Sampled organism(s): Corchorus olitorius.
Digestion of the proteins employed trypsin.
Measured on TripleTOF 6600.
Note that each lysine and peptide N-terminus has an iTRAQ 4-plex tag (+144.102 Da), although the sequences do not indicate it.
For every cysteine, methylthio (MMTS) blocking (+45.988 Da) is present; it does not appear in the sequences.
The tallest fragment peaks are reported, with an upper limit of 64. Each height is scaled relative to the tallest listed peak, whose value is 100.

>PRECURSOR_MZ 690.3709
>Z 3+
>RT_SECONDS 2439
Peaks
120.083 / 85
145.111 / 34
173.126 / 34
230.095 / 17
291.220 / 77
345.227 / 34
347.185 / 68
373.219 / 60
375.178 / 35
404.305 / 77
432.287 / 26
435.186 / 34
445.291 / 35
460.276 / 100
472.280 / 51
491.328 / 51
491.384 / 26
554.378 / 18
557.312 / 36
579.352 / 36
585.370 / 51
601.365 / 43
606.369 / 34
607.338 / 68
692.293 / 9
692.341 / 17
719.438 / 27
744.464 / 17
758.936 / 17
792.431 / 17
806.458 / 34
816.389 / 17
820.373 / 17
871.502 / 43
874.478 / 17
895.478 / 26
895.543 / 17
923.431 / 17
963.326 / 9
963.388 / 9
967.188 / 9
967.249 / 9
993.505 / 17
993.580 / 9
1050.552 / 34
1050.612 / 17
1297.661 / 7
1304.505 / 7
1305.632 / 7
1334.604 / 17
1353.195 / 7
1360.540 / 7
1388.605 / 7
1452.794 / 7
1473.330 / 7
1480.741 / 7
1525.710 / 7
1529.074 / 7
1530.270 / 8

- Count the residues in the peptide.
  16 residues.

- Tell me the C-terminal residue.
  It is lysine (K).

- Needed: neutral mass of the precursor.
  Neutral mass = 3 × (m/z − 1.00728) = 2068.091 Da.

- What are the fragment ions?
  {"F immonium": 120.083, "intact tag": 145.111, "y1": 291.220, "b2": 347.185, "y2": 404.305, "a3": 432.287, "b3": 460.276, "y3": 491.328, "a4": 579.352, "y4": 606.369, "b4": 607.338, "y5": 719.438, "b6": 792.431, "y8": 1050.552}

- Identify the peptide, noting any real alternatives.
  AMLFANLNDESLDSLK, probability 99%

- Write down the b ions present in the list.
  b2, b3, b4 and b6.

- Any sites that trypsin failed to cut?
  The peptide contains none.

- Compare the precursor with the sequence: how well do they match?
  theoretical_mz=690.3658; error=+7.5 ppm.

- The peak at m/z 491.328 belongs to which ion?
  m/z 491.328 is due to y3, that is, the last 3 residues (SLK), charge 1+.